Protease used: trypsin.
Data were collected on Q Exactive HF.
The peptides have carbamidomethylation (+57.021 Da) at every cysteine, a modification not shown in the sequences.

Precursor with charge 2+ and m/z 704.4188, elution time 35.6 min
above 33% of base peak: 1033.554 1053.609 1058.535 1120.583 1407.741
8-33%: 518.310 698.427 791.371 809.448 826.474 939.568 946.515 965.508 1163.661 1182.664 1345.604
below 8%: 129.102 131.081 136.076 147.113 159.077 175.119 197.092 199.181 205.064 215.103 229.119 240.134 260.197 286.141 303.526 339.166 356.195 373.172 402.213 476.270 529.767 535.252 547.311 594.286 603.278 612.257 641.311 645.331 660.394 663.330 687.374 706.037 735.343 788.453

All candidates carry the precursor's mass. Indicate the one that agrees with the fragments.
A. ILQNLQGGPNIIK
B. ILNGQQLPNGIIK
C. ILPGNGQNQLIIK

Choice A, ILQNLQGGPNIIK. Matched ions (b and y): 6 for A, 2 for B and 2 for C.

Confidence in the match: firm
Peaks accounted for: {"147.113": "y1", "260.197": "y2", "698.427": "y7", "826.474": "y8", "939.568": "y9", "1053.609": "y10", "129.102": "y1-H2O", "809.448": "y8-NH3", "199.181": "a2"}